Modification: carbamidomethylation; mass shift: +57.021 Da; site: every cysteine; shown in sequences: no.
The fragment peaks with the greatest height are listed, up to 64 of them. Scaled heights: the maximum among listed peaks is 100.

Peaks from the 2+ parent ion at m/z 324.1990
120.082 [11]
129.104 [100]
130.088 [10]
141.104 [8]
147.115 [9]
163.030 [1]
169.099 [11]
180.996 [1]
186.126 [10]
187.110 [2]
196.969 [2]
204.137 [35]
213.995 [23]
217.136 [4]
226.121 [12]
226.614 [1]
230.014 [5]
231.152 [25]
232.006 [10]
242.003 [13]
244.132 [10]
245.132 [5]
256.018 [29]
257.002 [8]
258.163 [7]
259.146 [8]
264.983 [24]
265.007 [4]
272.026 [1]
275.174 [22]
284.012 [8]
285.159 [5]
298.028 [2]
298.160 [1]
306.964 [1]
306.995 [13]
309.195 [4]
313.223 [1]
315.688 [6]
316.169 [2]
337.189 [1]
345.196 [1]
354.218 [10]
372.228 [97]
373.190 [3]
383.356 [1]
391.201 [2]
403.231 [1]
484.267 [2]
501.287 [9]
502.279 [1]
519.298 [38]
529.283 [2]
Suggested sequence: KFPAGK
Confidence: 99%
Other candidates: none close
Mods: none
Calculated mass: 646.3802 Da
Mass error: +4.9 ppm
Backbone bonds with an ion: 5 of 5
From protein: Elongation factor 1-gamma (EEF1G, P26641)
Taxon: Homo sapiens
Residues the ladder does not order: none
Assigned peaks: y1 +K = 147.115, y2 +G = 204.137, y3 +A = 275.174, y4 +P = 372.228, y5 +F = 519.298, b5 = 501.287, y1-H2O = 129.104, y1-NH3 = 130.088, y2-H2O = 186.126, y2-NH3 = 187.110, y4-H2O = 354.218, b2-H2O = 258.163, b2-NH3 = 259.146, p-NH3++ = 315.688, internal PA-CO = 141.104, internal PA = 169.099, internal FP-CO = 217.136, internal PAG = 226.121, internal FP = 245.132, internal FPA = 316.169, internal FPAG = 373.190, immonium F = 120.082

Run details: Sample source (organism): Homo sapiens. Proteins were cut into peptides with trypsin. Acquired with HCD fragmentation.